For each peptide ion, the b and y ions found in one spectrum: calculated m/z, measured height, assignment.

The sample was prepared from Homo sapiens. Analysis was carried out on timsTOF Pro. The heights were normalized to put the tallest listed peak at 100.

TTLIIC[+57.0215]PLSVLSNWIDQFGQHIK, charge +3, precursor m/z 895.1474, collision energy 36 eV
316.187 45 b3
429.271 53 b4
542.355 66 b5
582.336 66 y5
636.330 20 y10++
702.385 100 b6
729.404 34 y6
793.410 46 y13++
886.460 85 y15++
972.490 44 y8
991.528 52 y17++
1071.544 43 y18++
1128.086 31 y19++
1184.628 27 y20++
1241.170 13 y21++

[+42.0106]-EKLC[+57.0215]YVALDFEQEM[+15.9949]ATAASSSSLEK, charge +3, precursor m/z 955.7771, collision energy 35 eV
276.155 79 y2
300.155 74 b2
490.748 100 y10++
563.304 49 y5
650.336 62 y6
737.368 86 y7
808.405 68 y8
879.442 58 y9
907.902 48 b14++
943.421 53 b15++
980.446 32 y18++
980.490 47 y10
993.945 51 b16++
1051.527 55 y11
1064.982 70 b18++
1065.499 70 y20++
1108.498 38 b19++

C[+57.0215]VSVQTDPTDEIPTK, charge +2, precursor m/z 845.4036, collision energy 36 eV
260.106 89 b2
345.213 39 y3
347.138 98 b3
446.207 100 b4
458.297 73 y4
574.265 73 b5
587.340 69 y5
675.313 64 b6
790.340 55 b7
803.415 27 y7
900.467 27 y8
1015.494 47 y9
1103.467 39 b10
1116.542 48 y10
1244.600 34 y11
1343.669 42 y12

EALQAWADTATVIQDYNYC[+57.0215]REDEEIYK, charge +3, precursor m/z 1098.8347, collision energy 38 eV
423.260 29 y3
442.230 37 b4
699.346 100 b6
1119.505 49 y17++
1263.060 81 y20++

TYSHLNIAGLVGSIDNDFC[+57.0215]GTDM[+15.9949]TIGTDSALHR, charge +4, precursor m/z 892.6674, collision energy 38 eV
312.178 37 y2
349.683 49 y6++
415.214 22 b7++
425.262 33 y3
479.243 43 b9++
489.209 36 b4
535.783 22 y10++
535.785 33 b10++
583.331 22 y5
585.319 26 b11++
602.293 39 b5
657.346 100 b13++
716.336 36 b6
717.338 24 y13++
799.406 36 y7
825.864 29 y15++
829.420 35 b7
856.427 27 y8
899.398 27 y16++
900.457 26 b8
956.912 4 y17++
957.479 13 b9
959.471 38 b18++
969.511 27 y9
1013.933 46 y18++
1070.559 22 y10
1070.563 32 b10
1071.447 29 y19++
1127.989 29 y20++
1169.631 24 b11
1171.505 39 y21++
1200.016 29 y22++
1249.550 33 y23++
1249.552 23 b23++
1334.603 28 y25++

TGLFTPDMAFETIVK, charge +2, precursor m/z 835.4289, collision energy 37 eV
272.160 81 b3
419.229 50 b4
520.277 100 b5
736.424 37 y6
938.502 26 y8
1150.581 91 y10
1251.629 34 y11

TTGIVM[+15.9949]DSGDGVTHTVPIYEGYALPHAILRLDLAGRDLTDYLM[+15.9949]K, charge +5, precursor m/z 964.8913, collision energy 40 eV
260.124 40 b3
294.148 37 y2
373.208 100 b4
472.277 58 b5
706.366 51 y12++
794.370 55 b16++
899.438 46 b18++
899.454 56 y7
980.970 72 b19++

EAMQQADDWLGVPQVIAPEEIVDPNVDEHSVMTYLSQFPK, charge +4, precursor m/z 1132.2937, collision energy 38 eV
1114.560 100 y9
1344.589 39 b12